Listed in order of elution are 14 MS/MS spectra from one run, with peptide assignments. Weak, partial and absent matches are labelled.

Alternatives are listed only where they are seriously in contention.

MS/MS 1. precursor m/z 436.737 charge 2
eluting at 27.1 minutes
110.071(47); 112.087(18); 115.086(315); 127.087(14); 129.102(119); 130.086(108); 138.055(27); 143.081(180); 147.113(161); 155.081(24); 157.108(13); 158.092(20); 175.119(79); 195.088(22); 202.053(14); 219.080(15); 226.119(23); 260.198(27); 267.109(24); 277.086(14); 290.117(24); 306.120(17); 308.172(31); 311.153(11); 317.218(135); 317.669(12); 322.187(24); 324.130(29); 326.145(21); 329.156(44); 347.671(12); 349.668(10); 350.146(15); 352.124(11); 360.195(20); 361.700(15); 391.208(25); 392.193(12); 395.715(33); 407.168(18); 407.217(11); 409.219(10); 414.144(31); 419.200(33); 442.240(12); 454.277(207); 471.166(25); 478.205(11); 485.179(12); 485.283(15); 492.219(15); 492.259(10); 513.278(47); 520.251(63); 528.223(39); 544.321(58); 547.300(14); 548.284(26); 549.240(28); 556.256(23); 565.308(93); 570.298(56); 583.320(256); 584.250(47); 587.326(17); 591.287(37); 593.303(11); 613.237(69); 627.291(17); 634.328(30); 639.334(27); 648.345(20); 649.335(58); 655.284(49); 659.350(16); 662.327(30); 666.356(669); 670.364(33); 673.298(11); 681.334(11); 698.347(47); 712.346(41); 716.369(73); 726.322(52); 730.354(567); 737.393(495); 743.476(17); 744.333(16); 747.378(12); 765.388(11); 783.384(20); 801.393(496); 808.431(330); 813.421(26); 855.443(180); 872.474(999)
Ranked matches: {"RGDIAGQR": "very likely"}
Explained intensity: 20%
Ion assignments:
immonium R-NH3: 112.087
y(1)-H2O+: 157.108
y(1)-NH3+: 158.092
y(1)+: 175.119
b(3)+: 329.156
y(3)+: 360.195
b(4)+: 442.240
a(5)+: 485.283
b(5)+: 513.278
y(5)+: 544.321
b(6)+: 570.298
y(6)+: 659.350
b(7)-NH3+: 681.334
y(7)+: 716.369
parent+: 872.474
Looks chimeric with: AAM[Oxidation]EHGLK [z=2] - b(2)+ 143.081, y(1)+ 147.113, y(2)+ 260.198, b(3)+ 290.117, y(3)+ 317.218, y(4)+ 454.277, y(5)+ 583.320, b(6)+ 613.237, b(7)+ 726.322, y(6)+ 730.354, y(7)+ 801.393

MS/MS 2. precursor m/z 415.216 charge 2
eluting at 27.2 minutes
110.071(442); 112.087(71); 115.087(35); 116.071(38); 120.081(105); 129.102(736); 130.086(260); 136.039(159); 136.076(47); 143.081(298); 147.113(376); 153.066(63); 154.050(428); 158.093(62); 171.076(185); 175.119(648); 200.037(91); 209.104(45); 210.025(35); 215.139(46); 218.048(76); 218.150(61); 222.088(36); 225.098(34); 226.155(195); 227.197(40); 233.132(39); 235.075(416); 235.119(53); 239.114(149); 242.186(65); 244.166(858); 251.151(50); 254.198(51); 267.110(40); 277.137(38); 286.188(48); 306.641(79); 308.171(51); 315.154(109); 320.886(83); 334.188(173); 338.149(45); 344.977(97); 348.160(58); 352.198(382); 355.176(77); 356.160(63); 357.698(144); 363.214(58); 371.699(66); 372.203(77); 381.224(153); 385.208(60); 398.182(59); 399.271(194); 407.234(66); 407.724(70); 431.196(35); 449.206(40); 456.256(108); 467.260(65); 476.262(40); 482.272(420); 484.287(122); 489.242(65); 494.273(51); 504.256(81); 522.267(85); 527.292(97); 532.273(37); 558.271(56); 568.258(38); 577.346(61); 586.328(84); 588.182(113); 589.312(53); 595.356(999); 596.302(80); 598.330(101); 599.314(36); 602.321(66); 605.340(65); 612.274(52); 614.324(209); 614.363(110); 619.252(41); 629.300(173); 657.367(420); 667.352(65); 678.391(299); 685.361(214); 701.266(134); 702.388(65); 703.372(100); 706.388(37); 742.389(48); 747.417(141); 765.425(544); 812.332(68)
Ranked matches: {"SM[Oxidation]ITHPK": "near certain"}
Explained intensity: 45%
Ion assignments:
immonium H: 110.071
y(1)-H2O+: 129.102
y(1)-NH3+: 130.086
y(1)+: 147.113
b(2)-CH4SO+: 171.076
y(2)-H2O+: 226.155
b(2)+: 235.075
y(2)+: 244.166
int ITH-H2O: 334.188
b(3)+: 348.160
int ITH: 352.198
y(3)-H2O+: 363.214
y(6)++: 371.699
y(3)+: 381.224
b(4)-CH4SO+: 385.208
b(4)-H2O+: 431.196
b(4)+: 449.206
y(4)+: 482.272
b(5)-CH4SO+: 522.267
b(5)-H2O+: 568.258
y(5)-H2O+: 577.346
y(5)+: 595.356
y(6)-CH4SO+: 678.391
y(6)+: 742.389

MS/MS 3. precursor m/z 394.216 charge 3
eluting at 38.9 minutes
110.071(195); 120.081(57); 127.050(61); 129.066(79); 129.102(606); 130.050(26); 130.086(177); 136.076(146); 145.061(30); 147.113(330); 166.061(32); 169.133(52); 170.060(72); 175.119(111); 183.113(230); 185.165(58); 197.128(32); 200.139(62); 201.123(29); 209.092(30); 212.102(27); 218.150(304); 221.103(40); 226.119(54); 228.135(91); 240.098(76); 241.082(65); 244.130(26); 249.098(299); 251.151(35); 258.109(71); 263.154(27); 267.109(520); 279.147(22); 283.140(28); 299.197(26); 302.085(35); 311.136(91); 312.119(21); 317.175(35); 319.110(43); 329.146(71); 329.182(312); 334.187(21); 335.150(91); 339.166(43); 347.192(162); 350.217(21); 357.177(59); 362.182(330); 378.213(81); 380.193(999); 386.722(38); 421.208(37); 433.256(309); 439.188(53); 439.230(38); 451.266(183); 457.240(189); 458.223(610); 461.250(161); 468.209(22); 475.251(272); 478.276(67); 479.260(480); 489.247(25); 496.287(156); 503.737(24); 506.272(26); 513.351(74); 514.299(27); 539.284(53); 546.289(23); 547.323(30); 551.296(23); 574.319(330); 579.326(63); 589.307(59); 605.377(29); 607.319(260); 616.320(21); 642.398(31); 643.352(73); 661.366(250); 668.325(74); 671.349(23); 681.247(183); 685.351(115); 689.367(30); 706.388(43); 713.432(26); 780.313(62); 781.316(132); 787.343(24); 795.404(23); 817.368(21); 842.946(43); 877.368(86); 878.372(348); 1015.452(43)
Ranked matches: {"EHLVQVQEAK": "near certain"}
Explained intensity: 66%
Ion assignments:
immonium H: 110.071
y(1)-H2O+: 129.102
y(1)-NH3+: 130.086
y(1)+: 147.113
y(2)-H2O+: 200.139
y(2)-NH3+: 201.123
y(2)+: 218.150
int VQ: 228.135
int QE-H2O: 240.098
b(2)-H2O+: 249.098
int HL: 251.151
int QE: 258.109
b(2)+: 267.109
y(5)-NH3++: 279.147
int QEA-H2O: 311.136
int QEA: 329.146
y(3)-H2O+: 329.182
int VQE-H2O: 339.166
y(3)+: 347.192
int HLV: 350.217
int VQE: 357.177
b(3)-H2O+: 362.182
b(3)+: 380.193
a(4)+: 451.266
y(4)-H2O+: 457.240
y(4)-NH3+: 458.223
b(4)-H2O+: 461.250
y(4)+: 475.251
int HLVQ: 478.276
b(4)+: 479.260
y(5)+: 574.319
a(5)+: 579.326
b(5)-H2O+: 589.307
b(5)+: 607.319
y(6)-NH3+: 685.351
b(6)-NH3+: 689.367
b(6)+: 706.388

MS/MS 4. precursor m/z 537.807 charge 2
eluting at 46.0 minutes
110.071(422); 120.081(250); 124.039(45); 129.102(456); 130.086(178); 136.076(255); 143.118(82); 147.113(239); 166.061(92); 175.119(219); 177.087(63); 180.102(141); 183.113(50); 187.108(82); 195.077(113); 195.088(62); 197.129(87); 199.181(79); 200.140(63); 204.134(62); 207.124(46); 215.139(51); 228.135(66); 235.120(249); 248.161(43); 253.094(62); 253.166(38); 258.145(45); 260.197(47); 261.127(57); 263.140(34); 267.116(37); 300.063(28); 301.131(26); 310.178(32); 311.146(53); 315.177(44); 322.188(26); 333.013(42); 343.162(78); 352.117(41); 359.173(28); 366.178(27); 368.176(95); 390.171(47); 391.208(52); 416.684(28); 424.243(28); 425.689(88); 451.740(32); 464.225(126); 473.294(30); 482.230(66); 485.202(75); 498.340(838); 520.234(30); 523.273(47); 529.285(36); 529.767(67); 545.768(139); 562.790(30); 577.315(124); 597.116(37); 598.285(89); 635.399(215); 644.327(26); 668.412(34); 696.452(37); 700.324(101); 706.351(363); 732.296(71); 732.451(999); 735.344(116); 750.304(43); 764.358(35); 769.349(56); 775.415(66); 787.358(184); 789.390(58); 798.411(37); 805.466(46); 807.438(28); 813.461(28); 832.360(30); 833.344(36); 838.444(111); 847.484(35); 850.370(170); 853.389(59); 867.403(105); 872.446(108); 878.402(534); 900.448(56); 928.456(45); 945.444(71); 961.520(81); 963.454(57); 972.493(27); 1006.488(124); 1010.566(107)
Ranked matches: {"LNDPHPLLR": "very likely"}
Explained intensity: 29%
Ion assignments:
immonium H: 110.071
y(1)+: 175.119
a(2)+: 200.140
b(2)+: 228.135
b(3)+: 343.162
y(7)++: 424.243
y(4)+: 498.340
y(5)+: 635.399
y(6)+: 732.451
y(7)+: 847.484
y(8)+: 961.520

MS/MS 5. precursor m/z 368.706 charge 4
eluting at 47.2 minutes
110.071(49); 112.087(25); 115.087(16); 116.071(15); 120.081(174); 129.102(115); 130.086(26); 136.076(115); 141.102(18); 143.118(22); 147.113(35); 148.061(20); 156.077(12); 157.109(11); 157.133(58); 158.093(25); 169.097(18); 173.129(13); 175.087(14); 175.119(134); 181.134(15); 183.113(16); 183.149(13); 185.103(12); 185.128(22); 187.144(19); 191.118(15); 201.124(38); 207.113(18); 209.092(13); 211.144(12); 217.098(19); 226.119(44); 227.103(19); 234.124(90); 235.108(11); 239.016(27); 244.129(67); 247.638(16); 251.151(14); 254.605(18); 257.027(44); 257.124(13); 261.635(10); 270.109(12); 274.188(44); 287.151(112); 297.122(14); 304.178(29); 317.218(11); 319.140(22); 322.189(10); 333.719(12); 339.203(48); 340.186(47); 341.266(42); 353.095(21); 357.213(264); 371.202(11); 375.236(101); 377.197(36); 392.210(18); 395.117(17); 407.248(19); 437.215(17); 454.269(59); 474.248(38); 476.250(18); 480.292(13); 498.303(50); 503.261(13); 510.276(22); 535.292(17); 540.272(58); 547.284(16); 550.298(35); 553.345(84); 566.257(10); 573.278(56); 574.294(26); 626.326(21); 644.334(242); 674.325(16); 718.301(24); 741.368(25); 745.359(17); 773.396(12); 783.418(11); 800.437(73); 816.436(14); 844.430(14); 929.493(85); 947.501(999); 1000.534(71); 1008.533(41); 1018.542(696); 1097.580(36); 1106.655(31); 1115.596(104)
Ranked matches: {"KDLPAFRPGDTVR": "near certain"}
Explained intensity: 66%
Ion assignments:
immonium R-NH3: 112.087
immonium F: 120.081
int PA-CO: 141.102
y(1)-H2O+: 157.109
y(1)-NH3+: 158.093
int PA: 169.097
int TV-CO: 173.129
y(1)+: 175.119
int TV-H2O: 183.113
int LP-CO: 183.149
int TV: 201.124
int LP: 211.144
b(2)-H2O+: 226.119
b(2)-NH3+: 227.103
b(2)+: 244.129
int PGD: 270.109
y(2)+: 274.188
int FR: 304.178
b(3)-H2O+: 339.203
y(9)+++: 340.186
b(3)+: 357.213
y(3)+: 375.236
y(7)-NH3++: 392.210
b(4)+: 454.269
y(5)+: 547.284
y(6)-H2O+: 626.326
y(6)+: 644.334
y(7)-NH3+: 783.418
y(7)+: 800.437
y(8)-H2O+: 929.493
y(8)+: 947.501
y(9)-H2O+: 1000.534
y(9)+: 1018.542
b(10)+: 1097.580
y(10)+: 1115.596

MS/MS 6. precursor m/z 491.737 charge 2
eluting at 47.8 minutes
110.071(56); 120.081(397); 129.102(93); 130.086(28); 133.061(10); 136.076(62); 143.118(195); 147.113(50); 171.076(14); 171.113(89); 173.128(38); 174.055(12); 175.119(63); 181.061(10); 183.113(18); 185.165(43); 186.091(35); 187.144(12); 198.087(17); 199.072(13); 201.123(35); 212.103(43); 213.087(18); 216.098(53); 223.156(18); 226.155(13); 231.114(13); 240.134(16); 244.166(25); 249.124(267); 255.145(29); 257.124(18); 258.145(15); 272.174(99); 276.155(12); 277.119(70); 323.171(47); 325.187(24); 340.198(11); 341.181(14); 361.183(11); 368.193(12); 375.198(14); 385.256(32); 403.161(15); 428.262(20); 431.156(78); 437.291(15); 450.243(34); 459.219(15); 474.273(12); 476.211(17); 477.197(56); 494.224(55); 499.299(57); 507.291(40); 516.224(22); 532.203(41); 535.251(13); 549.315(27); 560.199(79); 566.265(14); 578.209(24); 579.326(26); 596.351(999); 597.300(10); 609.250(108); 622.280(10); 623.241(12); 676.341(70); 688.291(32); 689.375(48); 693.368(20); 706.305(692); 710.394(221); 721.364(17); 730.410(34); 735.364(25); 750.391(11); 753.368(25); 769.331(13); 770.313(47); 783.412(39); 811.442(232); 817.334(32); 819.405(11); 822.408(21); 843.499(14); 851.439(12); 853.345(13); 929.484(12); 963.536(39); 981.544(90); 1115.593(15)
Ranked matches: {"VIFM[Oxidation]DEGR": "very likely"}
Explained intensity: 10%
Ion assignments:
immonium F: 120.081
y(1)+: 175.119
a(2)+: 185.165
y(3)+: 361.183
y(4)+: 476.211
y(5)+: 623.241
y(6)+: 770.313
y(7)-CH4SO+: 819.405

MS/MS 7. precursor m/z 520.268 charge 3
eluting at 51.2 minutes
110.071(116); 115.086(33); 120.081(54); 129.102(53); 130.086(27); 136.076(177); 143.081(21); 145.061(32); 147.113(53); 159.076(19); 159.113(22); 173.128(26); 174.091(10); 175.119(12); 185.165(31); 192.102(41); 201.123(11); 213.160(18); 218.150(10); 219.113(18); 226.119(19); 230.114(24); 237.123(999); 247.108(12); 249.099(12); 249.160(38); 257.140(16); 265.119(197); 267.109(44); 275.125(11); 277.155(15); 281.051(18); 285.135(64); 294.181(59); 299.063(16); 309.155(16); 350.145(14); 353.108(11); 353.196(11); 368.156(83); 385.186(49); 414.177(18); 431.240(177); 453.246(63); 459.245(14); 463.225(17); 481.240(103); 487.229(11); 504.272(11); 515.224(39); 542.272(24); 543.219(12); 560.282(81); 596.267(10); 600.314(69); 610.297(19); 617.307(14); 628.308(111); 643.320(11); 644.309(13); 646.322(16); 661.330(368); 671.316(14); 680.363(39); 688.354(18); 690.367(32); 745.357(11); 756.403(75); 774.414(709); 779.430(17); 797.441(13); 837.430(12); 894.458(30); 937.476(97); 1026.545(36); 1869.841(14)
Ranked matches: {"LVVLGTGDAHYEER": "toss-up"}
Ion assignments:
immonium H: 110.071
immonium Y: 136.076
y(1)+: 175.119
a(2)+: 185.165
b(2)+: 213.160
y(4)+: 596.267
b(12)++: 628.308

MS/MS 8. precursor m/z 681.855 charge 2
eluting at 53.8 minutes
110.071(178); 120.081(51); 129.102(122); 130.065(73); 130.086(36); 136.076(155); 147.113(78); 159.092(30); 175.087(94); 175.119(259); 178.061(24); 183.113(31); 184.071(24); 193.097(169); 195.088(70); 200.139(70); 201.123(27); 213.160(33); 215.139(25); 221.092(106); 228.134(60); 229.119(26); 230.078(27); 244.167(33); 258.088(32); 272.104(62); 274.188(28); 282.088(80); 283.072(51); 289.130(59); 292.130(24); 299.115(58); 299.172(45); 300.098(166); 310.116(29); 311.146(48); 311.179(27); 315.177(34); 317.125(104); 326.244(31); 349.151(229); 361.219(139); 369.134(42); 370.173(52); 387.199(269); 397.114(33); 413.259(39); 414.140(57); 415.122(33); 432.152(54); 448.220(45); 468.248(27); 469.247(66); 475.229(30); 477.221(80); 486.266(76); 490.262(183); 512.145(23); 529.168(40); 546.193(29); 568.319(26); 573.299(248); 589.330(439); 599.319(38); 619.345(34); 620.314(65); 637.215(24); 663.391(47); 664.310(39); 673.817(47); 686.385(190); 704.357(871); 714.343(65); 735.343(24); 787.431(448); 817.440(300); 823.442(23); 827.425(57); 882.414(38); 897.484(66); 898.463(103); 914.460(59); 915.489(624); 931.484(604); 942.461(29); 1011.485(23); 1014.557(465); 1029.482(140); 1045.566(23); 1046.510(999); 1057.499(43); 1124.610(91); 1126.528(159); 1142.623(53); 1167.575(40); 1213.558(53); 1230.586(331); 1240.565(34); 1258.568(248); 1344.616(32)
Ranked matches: {"GYQVQTLSVPDR": "near certain"}
Explained intensity: 32%
Ion assignments:
immonium Y: 136.076
y(1)+: 175.119
a(2)+: 193.097
b(2)+: 221.092
b(3)+: 349.151
y(3)-NH3+: 370.173
y(3)+: 387.199
b(4)+: 448.220
y(4)+: 486.266
y(5)+: 573.299
y(6)+: 686.385
y(7)+: 787.431
y(8)-H2O+: 897.484
y(8)-NH3+: 898.463
y(8)+: 915.489
y(9)+: 1014.557
y(10)-H2O+: 1124.610
y(10)+: 1142.623

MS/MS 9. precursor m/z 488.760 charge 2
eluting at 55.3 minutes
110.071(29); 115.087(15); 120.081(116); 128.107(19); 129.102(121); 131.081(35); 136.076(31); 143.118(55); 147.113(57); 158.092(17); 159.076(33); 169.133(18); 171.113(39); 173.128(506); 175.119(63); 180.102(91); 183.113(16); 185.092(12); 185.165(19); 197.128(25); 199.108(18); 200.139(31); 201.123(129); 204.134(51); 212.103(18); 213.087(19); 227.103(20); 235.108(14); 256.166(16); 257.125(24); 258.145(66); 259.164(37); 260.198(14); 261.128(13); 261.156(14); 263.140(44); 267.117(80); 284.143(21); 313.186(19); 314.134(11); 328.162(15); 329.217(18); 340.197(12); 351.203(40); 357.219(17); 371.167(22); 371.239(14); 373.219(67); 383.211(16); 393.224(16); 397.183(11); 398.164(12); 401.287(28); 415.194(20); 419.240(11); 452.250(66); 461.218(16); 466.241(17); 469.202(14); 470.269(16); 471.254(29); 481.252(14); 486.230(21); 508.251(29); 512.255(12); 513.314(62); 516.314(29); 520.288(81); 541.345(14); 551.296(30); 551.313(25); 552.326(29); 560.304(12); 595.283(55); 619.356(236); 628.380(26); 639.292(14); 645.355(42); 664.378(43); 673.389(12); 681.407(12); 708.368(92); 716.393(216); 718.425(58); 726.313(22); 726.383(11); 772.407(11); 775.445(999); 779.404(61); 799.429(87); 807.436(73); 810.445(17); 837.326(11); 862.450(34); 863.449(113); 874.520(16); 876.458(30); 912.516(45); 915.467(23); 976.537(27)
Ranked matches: {"LM[Oxidation]AEDILR": "very likely"}
Explained intensity: 10%
Ion assignments:
y(1)-NH3+: 158.092
y(1)+: 175.119
b(2)-CH4SO+: 197.128
b(2)+: 261.128
y(3)+: 401.287
y(4)+: 516.314
y(5)+: 645.355
y(6)+: 716.393
y(7)-CH4SO+: 799.429
Looks chimeric with: TPDLGAFTR [z=2] - b(2)+ 199.108, b(3)+ 314.134, y(5)+ 551.296, y(6)+ 664.378, y(7)+ 779.404, y(8)+ 876.458

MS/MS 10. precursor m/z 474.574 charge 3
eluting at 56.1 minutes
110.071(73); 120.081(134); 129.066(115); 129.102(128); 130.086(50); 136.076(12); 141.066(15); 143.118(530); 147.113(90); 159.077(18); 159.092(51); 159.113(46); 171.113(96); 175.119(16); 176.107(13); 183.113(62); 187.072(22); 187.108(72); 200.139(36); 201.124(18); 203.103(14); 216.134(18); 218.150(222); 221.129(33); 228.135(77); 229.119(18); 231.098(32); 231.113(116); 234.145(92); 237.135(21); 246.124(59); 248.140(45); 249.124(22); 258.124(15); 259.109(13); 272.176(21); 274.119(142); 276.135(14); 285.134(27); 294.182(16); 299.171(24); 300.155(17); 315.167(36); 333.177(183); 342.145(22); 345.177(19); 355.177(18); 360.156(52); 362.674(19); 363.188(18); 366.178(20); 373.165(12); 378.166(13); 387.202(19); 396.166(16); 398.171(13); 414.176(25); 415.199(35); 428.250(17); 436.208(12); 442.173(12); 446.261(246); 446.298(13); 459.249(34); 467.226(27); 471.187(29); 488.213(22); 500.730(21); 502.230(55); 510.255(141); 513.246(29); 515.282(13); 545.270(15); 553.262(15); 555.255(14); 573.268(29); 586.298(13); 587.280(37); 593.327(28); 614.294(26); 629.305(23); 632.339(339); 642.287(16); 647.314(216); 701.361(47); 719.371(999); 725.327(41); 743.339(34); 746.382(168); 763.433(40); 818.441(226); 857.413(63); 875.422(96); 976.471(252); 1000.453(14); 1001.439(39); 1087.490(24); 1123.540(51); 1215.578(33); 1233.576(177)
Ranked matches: {"GIQFTEVHFESK": "near certain"}
Explained intensity: 36%
Ion assignments:
immonium H: 110.071
immonium F: 120.081
y(1)-H2O+: 129.102
y(1)-NH3+: 130.086
a(2)+: 143.118
y(1)+: 147.113
b(2)+: 171.113
y(2)-H2O+: 216.134
y(2)+: 234.145
b(3)+: 299.171
y(3)-H2O+: 345.177
int FTE-H2O: 360.156
y(3)+: 363.188
int EVH: 366.178
int FTE: 378.166
int HFE-H2O: 396.166
int HFE: 414.176
int TEVH: 467.226
y(4)+: 510.255
int EVHF: 513.246
y(5)-H2O+: 629.305
y(5)+: 647.314
y(6)+: 746.382
y(7)-H2O+: 857.413
y(7)+: 875.422
y(8)+: 976.471
y(9)+: 1123.540

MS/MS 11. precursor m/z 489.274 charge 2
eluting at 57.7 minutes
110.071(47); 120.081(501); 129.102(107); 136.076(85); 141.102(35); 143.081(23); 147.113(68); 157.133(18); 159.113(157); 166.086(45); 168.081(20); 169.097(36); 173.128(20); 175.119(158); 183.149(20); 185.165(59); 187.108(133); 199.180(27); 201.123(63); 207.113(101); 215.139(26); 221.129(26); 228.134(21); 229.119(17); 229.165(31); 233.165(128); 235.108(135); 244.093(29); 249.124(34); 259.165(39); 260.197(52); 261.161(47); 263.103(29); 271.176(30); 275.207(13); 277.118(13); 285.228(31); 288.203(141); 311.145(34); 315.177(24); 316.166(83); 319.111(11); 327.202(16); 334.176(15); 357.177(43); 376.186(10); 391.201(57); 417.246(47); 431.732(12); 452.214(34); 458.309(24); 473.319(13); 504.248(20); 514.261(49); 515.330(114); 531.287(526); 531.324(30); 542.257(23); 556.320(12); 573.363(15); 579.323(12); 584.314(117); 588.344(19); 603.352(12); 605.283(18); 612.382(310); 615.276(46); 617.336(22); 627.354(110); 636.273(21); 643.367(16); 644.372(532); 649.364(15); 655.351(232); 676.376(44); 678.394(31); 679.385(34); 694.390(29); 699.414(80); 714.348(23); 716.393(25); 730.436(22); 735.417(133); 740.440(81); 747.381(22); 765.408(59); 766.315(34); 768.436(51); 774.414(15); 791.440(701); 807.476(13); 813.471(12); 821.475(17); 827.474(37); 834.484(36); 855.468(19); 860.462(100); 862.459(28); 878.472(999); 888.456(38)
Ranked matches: {"VSFINEIR": "near certain"}
Explained intensity: 60%
Ion assignments:
immonium F: 120.081
a(2)+: 159.113
b(2)-H2O+: 169.097
y(1)+: 175.119
b(2)+: 187.108
int SF-CO: 207.113
int IN: 228.134
int FI-CO: 233.165
int SF: 235.108
int NE: 244.093
int FI: 261.161
y(2)-NH3+: 271.176
y(2)+: 288.203
b(3)-H2O+: 316.166
b(3)+: 334.176
int INE: 357.177
y(3)+: 417.246
int FINE: 504.248
y(4)-NH3+: 514.261
y(4)+: 531.287
y(5)+: 644.372
y(6)-NH3+: 774.414
y(6)+: 791.440
y(7)-H2O+: 860.462
y(7)+: 878.472

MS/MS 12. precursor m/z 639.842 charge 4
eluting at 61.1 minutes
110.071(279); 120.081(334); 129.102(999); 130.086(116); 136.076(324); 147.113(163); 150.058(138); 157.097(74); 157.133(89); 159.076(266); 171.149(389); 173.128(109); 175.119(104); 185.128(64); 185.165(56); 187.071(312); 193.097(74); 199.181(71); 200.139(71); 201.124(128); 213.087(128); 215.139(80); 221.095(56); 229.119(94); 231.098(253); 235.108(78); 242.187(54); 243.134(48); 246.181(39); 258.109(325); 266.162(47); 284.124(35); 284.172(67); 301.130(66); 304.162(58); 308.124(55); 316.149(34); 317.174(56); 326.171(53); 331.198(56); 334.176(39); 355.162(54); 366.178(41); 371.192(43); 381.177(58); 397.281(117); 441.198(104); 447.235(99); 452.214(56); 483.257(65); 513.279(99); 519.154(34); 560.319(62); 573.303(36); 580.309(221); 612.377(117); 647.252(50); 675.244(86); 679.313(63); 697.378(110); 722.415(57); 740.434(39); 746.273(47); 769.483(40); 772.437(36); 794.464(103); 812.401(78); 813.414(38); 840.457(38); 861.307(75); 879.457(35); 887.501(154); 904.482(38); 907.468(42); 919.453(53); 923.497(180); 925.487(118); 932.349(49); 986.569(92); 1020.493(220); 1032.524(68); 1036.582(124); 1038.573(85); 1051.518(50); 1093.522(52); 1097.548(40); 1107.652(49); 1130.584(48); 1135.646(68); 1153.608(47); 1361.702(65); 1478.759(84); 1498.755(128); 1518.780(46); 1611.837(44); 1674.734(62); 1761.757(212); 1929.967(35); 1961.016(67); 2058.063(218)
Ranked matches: {"DAALKPPGEAKPDLDILDHIYHK": "near certain"}
Explained intensity: 44%
Ion assignments:
immonium H: 110.071
y(1)-H2O+: 129.102
y(1)-NH3+: 130.086
immonium Y: 136.076
y(1)+: 147.113
a(2)+: 159.076
b(2)+: 187.071
b(3)+: 258.109
y(2)-H2O+: 266.162
int PGE: 284.124
y(2)+: 284.172
int PDL: 326.171
int PGEA: 355.162
int LDH: 366.178
b(4)+: 371.192
int PPGE: 381.177
int PDLD: 441.198
y(3)+: 447.235
int PPGEA: 452.214
int PGEAK: 483.257
y(4)+: 560.319
int PPGEAK: 580.309
y(5)+: 697.378
y(6)+: 812.401
b(9)+: 879.457
y(7)+: 925.487
y(8)+: 1038.573
y(9)+: 1153.608
y(12)+: 1478.759
b(15)+: 1518.780
y(17)+: 1961.016
y(18)+: 2058.063

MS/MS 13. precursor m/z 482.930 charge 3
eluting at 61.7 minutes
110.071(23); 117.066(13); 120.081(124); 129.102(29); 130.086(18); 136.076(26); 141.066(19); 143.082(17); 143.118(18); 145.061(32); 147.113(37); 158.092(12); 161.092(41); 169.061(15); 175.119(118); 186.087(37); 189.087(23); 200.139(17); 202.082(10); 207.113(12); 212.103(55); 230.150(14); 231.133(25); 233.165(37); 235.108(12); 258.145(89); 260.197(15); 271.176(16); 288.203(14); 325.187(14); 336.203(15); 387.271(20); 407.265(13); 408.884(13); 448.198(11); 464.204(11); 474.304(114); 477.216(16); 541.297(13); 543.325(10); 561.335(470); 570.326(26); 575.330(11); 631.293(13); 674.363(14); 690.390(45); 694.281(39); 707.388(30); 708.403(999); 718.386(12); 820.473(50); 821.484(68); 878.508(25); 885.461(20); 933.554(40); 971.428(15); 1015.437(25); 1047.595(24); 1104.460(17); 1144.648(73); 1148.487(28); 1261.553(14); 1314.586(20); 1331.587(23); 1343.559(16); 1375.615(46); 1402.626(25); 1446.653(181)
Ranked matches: {"TSNPNIIHYFIK": "near certain"}
Explained intensity: 17%
Ion assignments:
immonium H: 110.071
immonium F: 120.081
y(1)-H2O+: 129.102
y(1)-NH3+: 130.086
immonium Y: 136.076
y(1)+: 147.113
a(2)+: 161.092
b(2)+: 189.087
y(2)+: 260.197
y(3)+: 407.265
y(4)+: 570.326
y(5)+: 707.388
y(6)+: 820.473
y(7)+: 933.554
y(8)+: 1047.595
y(9)+: 1144.648
Looks chimeric with: SGIFSSVLR [z=2] - b(2)+ 145.061, y(1)+ 175.119, b(3)+ 258.145, y(2)+ 288.203, y(3)+ 387.271, y(4)+ 474.304, y(5)+ 561.335, y(6)+ 708.403, y(7)+ 821.484, y(8)+ 878.508

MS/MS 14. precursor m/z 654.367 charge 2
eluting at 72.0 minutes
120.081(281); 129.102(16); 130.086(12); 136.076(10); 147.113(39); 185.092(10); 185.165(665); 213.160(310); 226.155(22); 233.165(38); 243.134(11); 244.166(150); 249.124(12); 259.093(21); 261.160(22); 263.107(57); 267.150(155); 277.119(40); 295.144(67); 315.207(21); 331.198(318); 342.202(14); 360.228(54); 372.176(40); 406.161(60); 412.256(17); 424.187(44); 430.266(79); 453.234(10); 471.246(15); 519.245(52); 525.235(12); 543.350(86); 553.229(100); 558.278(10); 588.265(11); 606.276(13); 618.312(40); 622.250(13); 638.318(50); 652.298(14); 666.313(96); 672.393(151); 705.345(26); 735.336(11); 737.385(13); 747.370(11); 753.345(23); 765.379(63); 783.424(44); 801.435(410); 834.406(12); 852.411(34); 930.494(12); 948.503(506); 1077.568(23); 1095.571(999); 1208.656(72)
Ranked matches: {"VIFFEELVSPK": "near certain"}
Explained intensity: 92%
Ion assignments:
immonium F: 120.081
y(1)-H2O+: 129.102
y(1)-NH3+: 130.086
y(1)+: 147.113
int SP: 185.092
a(2)+: 185.165
b(2)+: 213.160
y(2)-H2O+: 226.155
int IF-CO: 233.165
int EL: 243.134
y(2)+: 244.166
int FE-CO: 249.124
int EE: 259.093
int IF: 261.160
int FF-CO: 267.150
int FE: 277.119
int FF: 295.144
y(3)+: 331.198
int ELV: 342.202
b(3)+: 360.228
int EEL: 372.176
int FEE: 406.161
y(4)-H2O+: 412.256
int FFE: 424.187
y(4)+: 430.266
int EELV: 471.246
int FEEL: 519.245
y(5)+: 543.350
int FFEE: 553.229
y(6)+: 672.393
a(6)+: 737.385
b(6)-H2O+: 747.370
b(6)+: 765.379
y(7)-H2O+: 783.424
y(7)+: 801.435
y(8)-H2O+: 930.494
y(8)+: 948.503
y(9)-H2O+: 1077.568
y(9)+: 1095.571
y(10)+: 1208.656

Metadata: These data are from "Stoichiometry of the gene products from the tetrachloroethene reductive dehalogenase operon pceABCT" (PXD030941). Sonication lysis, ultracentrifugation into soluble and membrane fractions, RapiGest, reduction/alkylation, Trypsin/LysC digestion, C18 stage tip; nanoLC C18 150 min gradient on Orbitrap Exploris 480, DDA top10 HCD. Digestion protease: trypsin. Spectrometer: Orbitrap Exploris 480.